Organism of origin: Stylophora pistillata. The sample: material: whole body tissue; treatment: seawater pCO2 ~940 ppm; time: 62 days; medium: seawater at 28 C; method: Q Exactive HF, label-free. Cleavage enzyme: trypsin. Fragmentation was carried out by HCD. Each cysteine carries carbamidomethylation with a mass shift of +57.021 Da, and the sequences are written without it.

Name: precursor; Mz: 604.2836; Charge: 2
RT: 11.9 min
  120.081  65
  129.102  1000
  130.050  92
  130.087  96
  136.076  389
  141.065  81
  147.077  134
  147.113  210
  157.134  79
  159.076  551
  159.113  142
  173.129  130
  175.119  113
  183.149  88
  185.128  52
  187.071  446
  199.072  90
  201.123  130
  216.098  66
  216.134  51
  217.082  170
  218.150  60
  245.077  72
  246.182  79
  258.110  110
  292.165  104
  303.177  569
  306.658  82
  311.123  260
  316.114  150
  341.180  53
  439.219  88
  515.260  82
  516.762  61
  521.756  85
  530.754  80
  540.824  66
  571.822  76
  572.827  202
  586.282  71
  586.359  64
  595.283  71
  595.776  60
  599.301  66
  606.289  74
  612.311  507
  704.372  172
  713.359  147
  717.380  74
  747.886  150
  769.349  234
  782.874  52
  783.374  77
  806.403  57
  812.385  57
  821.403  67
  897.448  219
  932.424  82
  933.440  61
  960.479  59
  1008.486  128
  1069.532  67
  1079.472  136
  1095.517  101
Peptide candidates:
#1 KSGEGFYKYE | 0.99
Calculated monoisotopic mass: 1206.5557 Da
Intensity explained: 20%
Backbone bonds with an ion: 6 of 9
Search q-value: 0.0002
From protein: Hydroxyacyl-coenzyme A dehydrogenase, mitochondrial (HADH, A0A2B4STZ8)
Protein's organism: Stylophora pistillata
Identified fragments:
m/z 120.081: F immonium
m/z 130.050: y1-H2O
m/z 136.076: Y immonium
m/z 216.134: b2
m/z 311.123: y2
m/z 439.219: y3
m/z 521.756: b9-H2O²⁺
m/z 530.754: b9²⁺
m/z 595.283: precursor-H2O²⁺
m/z 595.776: precursor-NH3²⁺
m/z 606.289: b6
m/z 769.349: b7
m/z 897.448: b8
m/z 1079.472: y9